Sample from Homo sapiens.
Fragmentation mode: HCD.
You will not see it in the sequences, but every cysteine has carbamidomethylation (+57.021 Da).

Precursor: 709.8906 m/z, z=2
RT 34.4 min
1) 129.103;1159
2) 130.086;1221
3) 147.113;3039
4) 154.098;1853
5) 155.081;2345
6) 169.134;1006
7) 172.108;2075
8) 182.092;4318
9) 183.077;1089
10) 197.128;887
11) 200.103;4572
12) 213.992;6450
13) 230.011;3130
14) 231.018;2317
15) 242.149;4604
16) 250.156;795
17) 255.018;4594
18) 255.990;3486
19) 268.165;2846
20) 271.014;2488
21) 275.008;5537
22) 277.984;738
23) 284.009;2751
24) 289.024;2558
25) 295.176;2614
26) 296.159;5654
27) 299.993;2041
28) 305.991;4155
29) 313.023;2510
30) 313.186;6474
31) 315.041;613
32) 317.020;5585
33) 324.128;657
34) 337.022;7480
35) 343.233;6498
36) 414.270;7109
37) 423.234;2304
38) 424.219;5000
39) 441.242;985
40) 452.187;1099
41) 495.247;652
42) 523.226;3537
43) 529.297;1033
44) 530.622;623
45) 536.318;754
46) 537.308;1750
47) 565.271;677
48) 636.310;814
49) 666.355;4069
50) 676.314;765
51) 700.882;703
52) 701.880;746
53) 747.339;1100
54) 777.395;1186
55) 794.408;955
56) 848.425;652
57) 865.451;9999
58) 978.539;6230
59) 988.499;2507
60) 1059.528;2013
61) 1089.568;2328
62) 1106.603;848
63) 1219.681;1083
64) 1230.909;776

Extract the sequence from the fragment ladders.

The neutral mass calculated from the precursor m/z 709.8906 and charge 2+ is 1417.767 Da.

Series: y; read from: C-terminus; start: water plus a proton (19.018):
y1 147.113: +128.095 = K
y3 343.233: +196.120 = a mass that would fit P + V
y4 414.270: +71.037 = A
y5 529.297: +115.027 = D
y6 666.355: +137.058 = H
y7 794.408: +128.053 = Q
y8 865.451: +71.043 = A
y9 978.539: +113.088 = L/I
y10 1106.603: +128.064 = Q
y11 1219.681: +113.078 = L/I
Step from the final y ion to the whole peptide (MH+): 199.09 = a mass that would fit A + Q

With a proton (1.007) as the starting point, the b ladder from the N-terminus reads:
b2 200.103: +199.096 = a mass that would fit A + Q
b3 313.186: +113.083 = L/I
b4 441.242: +128.056 = Q

So far the sequence reads <gap 199.096>LQLAQHDA<gap 196.120>K, with masses in place of the unread parts. Mass does not tell L from I, so L stands for either.

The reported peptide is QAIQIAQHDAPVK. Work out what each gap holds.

199.096 = QA (calculated 199.096)
196.120 = PV (calculated 196.121)
Calculated mass 1417.768 Da; observed 1417.767 Da.

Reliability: secure
Matched peaks: 147.113 is y1, 343.233 is y3, 414.270 is y4, 529.297 is y5, 666.355 is y6, 794.408 is y7, 865.451 is y8, 978.539 is y9, 1106.603 is y10, 1219.681 is y11, 200.103 is b2, 313.186 is b3, 441.242 is b4, 129.103 is y1-H2O, 130.086 is y1-NH3, 777.395 is y7-NH3, 848.425 is y8-NH3, 1089.568 is y10-NH3, 182.092 is b2-H2O, 183.077 is b2-NH3, 295.176 is b3-H2O, 296.159 is b3-NH3, 423.234 is b4-H2O, 424.219 is b4-NH3, 536.318 is b5-H2O, 537.308 is b5-NH3, 1059.528 is b10-NH3, 172.108 is a2, 700.882 is precursor-H2O 2+, 169.134 is internal PV-CO, 197.128 is internal PV, 242.149 is internal IQ, 268.165 is internal APV, 324.128 is internal HDA, 452.187 is internal AQHD